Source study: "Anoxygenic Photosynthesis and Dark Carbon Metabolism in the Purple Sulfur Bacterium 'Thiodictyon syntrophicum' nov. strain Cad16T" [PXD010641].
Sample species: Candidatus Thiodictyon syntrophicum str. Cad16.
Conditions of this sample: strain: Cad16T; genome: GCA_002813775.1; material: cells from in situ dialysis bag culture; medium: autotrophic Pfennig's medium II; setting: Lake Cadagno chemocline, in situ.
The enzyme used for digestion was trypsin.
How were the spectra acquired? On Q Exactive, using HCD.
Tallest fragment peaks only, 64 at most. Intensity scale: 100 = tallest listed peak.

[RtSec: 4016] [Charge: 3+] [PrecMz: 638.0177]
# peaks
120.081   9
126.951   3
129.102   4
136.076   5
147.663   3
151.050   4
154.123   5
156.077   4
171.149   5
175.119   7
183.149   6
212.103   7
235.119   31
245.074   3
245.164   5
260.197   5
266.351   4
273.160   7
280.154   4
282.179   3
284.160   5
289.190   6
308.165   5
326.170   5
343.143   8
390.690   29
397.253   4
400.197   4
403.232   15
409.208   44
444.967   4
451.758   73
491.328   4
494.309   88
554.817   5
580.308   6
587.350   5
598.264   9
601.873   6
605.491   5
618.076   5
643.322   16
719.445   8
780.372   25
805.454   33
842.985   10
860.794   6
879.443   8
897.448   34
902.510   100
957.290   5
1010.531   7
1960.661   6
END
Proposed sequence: LPASPNMSVIPPVDPHLK (90%)
Elemental formula: C87H142N22O24S
Calculated monoisotopic mass: 1911.0288 Da
Precursor error: +1.3 ppm
Organism: Candidatus Thiodictyon
Neutral mass: 1911.031 Da
Residues whose order the peaks leave open: L1-A3, S4-N6, M7-V9, P12-D14, L17-K18
Peak identities:
| m/z | ion |
|---|---|
| 260.197 | y2 |
| 397.253 | y3 |
| 494.309 | y4 |
| 805.454 | y7 |
| 403.232 | y7²⁺ |
| 902.510 | y8 |
| 451.758 | y8²⁺ |
| 282.179 | b3 |
| 580.308 | b6 |
| 897.448 | b9 |
| 1010.531 | b10 |
| 129.102 | y1-H2O |
| 780.372 | b8-H2O |
| 879.443 | b9-H2O |
| 183.149 | a2 |
| 212.103 | internal-PN |
| 235.119 | internal-PH |
| 343.143 | internal-PNM |
| 409.208 | internal-PPVD |
| 598.264 | internal-PASPNM |
| 643.322 | internal-PPVDPH |